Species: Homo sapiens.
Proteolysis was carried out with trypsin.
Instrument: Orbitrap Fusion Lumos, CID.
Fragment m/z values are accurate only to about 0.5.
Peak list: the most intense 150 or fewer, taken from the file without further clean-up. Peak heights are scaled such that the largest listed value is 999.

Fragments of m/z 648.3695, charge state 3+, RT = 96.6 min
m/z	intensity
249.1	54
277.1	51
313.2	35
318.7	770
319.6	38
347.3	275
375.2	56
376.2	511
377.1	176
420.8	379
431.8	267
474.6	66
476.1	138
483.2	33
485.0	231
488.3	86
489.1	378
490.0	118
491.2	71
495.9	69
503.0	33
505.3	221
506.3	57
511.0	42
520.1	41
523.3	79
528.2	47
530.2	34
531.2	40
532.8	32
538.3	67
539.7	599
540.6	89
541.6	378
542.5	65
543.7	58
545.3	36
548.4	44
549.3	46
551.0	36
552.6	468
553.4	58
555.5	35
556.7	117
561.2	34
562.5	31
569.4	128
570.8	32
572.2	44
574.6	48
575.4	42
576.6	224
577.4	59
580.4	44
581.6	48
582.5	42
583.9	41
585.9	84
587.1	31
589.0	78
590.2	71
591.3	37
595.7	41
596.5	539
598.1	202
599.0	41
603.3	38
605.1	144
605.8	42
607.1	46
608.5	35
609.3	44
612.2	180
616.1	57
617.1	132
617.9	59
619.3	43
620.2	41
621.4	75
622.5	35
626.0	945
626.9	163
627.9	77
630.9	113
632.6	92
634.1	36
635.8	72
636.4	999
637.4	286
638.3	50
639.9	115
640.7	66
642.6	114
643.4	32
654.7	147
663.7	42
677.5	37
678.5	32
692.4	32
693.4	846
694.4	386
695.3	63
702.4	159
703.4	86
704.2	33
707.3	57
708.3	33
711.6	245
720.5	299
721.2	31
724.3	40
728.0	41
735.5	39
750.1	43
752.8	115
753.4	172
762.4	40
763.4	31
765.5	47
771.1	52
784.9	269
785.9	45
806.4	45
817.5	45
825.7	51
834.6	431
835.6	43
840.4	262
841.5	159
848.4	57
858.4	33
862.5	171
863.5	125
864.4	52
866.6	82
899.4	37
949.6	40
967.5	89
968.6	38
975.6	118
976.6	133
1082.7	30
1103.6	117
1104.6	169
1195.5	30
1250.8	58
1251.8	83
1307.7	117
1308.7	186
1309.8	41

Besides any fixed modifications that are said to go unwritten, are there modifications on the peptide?
Yes, the peptide bears a TMT 6/10/11-plex tag on K15.

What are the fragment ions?
y1 +K[TMT6plex] at 376.2, y3 +PY at 636.4, y3^2 at 318.7, y4 +G at 693.4, y5 +F at 840.4, y5^2 at 420.8, y6^2 +Q at 485.0, y7^2 +I at 541.6, b8 at 862.5, b8^2 at 431.8, b9 +I at 975.6, b9^2 at 488.3, b10 +Q at 1103.6, b10^2 at 552.6, b11 +F at 1250.8, b11^2 at 626.0, b12 +G at 1307.7, b12^2 at 654.7, b14^2 +PY at 784.9, prec-H2O^3 at 642.6, y1 isotope at 377.1, y3 isotope at 637.4, y4 isotope at 694.4, y5 isotope at 841.5

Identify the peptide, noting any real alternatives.
LLHDQVGVIQFGPYK[TMT6plex]
Estimated confidence: 99%
Not ruled out: n/a

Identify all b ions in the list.
b8, b9, b10, b11, b12 and b14.

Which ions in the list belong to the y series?
y1, y3, y4, y5, y6 and y7.

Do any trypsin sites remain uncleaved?
No site was missed.

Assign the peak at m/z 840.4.
m/z: 840.4 | Ion: y5 | Description: the last 5 residues (FGPYK), charge 1+